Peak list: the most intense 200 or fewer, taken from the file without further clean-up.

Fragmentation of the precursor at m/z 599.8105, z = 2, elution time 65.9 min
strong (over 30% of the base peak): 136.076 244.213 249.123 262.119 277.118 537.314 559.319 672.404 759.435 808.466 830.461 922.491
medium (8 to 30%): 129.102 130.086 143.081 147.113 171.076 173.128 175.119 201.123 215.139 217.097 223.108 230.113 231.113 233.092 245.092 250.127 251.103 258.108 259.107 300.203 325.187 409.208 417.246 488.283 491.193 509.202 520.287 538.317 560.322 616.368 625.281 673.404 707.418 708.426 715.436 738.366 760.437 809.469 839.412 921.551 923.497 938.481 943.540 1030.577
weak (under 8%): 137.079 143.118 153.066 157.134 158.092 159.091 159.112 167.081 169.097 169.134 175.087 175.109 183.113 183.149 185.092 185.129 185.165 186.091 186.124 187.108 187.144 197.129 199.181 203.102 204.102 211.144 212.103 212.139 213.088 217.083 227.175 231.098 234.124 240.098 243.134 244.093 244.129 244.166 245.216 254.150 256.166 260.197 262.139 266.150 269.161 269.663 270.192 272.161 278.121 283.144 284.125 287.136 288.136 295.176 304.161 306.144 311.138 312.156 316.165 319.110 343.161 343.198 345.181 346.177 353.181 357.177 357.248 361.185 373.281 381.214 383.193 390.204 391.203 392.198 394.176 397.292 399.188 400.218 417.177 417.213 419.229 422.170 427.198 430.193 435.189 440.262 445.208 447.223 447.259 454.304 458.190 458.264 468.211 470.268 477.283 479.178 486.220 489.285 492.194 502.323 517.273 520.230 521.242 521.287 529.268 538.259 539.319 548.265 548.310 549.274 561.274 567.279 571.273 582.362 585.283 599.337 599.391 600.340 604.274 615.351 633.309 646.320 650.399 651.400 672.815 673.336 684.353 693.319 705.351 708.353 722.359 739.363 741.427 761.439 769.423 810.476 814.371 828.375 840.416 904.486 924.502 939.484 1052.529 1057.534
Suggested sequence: EFYSLAAIER (almost certain)
PTMs: none; Formula: C55H83N13O17; Matched intensity: 38%; Cleavages seen: 8 of 9; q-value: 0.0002; Organism: Entamoeba histolytica; Order taken from the database: E1-F2
Annotation: 136.076 (immonium Y) | 137.079 (immonium Y isotope) | 158.092 (y1-NH3) | 175.119 (y1) | 249.123 (a2) | 250.127 (a2 isotope) | 254.150 (internal SLA-H2O) | 256.166 (internal LAA) | 259.107 (b2-H2O) | 272.161 (internal SLA) | 277.118 (b2) | 278.121 (b2 isotope) | 287.136 (y2-NH3) | 304.161 (y2) | 343.198 (internal SLAA) | 400.218 (y3-NH3) | 417.246 (y3) | 422.170 (b3-H2O) | 470.268 (y4-H2O) | 488.283 (y4) | 489.285 (y4 isotope) | 509.202 (b4-H2O) | 559.319 (y5) | 560.322 (y5 isotope) | 672.404 (y6) | 673.404 (y6 isotope) | 693.319 (b6-H2O) | 741.427 (y7-H2O) | 759.435 (y7) | 760.437 (y7 isotope) | 761.439 (y7 2nd isotope) | 904.486 (y8-H2O) | 922.491 (y8) | 923.497 (y8 isotope) | 924.502 (y8 2nd isotope)

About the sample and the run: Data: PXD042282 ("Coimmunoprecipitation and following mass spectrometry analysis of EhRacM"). Taxon: Entamoeba histolytica HM-1:IMSS. Conditions of this sample: strain: HM-1:IMSS; material: trophozoites; genotype: empty vector (pEhEx-HA mock); treatment: DSP crosslinking; medium: BIS medium; extract: anti-HA co-immunoprecipitation eluate. The peptides come from proteins digested with trypsin. Instrument: Orbitrap Fusion Lumos.